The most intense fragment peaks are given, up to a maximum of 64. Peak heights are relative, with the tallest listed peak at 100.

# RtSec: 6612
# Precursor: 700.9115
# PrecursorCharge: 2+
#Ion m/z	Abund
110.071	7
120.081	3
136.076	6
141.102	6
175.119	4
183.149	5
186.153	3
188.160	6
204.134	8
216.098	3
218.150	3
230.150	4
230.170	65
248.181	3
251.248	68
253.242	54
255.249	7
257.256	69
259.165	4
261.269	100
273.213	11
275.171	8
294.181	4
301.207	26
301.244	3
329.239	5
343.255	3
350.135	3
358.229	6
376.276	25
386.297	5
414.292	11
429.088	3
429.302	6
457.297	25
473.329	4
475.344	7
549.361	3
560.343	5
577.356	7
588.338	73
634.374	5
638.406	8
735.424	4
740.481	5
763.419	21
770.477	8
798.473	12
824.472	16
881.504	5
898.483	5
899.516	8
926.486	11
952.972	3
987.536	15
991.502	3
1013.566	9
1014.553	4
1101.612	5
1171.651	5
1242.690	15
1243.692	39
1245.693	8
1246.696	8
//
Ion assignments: 376.276: y1 +K[+229.1629], 475.344: y2 +V, 638.406: y3 +Y, 824.472: y5 +GE, 987.536: y6 +Y, 301.207: b1 +[+229.1629]-A, 414.292: b2 +I, 577.356: b3 +Y, 634.374: b4 +G, 763.419: b5 +E, 926.486: b6 +Y, 273.213: a1, 386.297: a2, 549.361: a3, 735.424: a5, 898.483: a6, 136.076: Imm-Y, 230.170: intact tag
Peptide: [+229.1629]-AIYGEYVK[+229.1629]
Est. probability: 0.99
Not ruled out: none in contention
Molecular formula: C61[13C]8H107N11[15N]2O17; Monoisotopic mass: 1399.8117 Da; Share of listed intensity explained: 28%; Cleavages seen: 7 of 7; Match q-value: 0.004; Protein: Annexin (MGAL_10B030904, A0A8B6CGX2); Taxon: Mytilus galloprovincialis; Order not shown by the fragments: none

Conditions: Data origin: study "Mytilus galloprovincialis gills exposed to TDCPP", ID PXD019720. Derived from Mytilus galloprovincialis. The sample: run type: fraction series; material: gills; mixed conditions: control, solvent control (acetone) and TDCPP 10 µg/L at 7 and 28 days; extract: high pH reversed-phase peptide fraction; fraction: fraction 5. Proteolysis was carried out with trypsin. Analysis was carried out on LTQ Orbitrap Elite.